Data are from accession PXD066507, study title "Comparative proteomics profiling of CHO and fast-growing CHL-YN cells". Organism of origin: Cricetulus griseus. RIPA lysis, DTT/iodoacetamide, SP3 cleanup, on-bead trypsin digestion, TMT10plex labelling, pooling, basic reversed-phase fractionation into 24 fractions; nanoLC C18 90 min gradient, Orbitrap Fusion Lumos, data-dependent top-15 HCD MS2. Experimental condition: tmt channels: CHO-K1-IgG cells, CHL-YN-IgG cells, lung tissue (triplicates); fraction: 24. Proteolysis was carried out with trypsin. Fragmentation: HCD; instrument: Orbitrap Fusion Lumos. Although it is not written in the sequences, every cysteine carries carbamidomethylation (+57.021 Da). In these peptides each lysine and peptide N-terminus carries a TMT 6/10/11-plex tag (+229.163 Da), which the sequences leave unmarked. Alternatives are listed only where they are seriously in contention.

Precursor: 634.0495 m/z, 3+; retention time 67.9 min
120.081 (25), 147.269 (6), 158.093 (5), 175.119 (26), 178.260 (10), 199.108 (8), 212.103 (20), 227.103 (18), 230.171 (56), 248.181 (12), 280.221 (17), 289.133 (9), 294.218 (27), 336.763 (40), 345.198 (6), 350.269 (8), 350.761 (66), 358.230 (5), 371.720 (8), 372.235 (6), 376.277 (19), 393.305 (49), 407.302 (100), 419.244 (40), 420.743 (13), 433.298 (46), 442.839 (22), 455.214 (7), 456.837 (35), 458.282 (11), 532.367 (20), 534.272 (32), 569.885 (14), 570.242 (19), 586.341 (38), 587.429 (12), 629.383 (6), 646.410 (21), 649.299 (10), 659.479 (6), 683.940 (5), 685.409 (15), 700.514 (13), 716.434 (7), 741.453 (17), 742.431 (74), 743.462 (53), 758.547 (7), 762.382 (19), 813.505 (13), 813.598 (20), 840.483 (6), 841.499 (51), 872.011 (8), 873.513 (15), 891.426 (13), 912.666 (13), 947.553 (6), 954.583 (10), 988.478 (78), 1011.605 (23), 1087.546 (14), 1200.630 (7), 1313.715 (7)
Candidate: KLLVPEIDDIMR 99%
PTMs: only the fixed ones
Elemental formula: C80[13C]8H152N18[15N]2O23S
Calculated monoisotopic mass: 1899.1269 Da
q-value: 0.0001
Explained peaks: 407.30 b3^2, 988.48 y8, 350.76 b2^2, 230.17 tag ion, 419.24 y3, 456.84 b4^2, 534.27 y4, 294.22 b1^2, 175.12 y1, 813.60 b3, 570.24 internal PEIDD, 762.38 y6, 227.10 internal PE, 741.45 b9^2, 569.89 b6^2, 1087.55 y9, 891.43 y7, 700.51 b2, 912.67 b4, 587.43 b1, 649.30 y5, 289.13 y2-NH3, 199.11 internal PE-CO, 1200.63 y10, 455.21 internal PEID, 1313.72 y11, 683.94 b8^2, 158.09 y1-NH3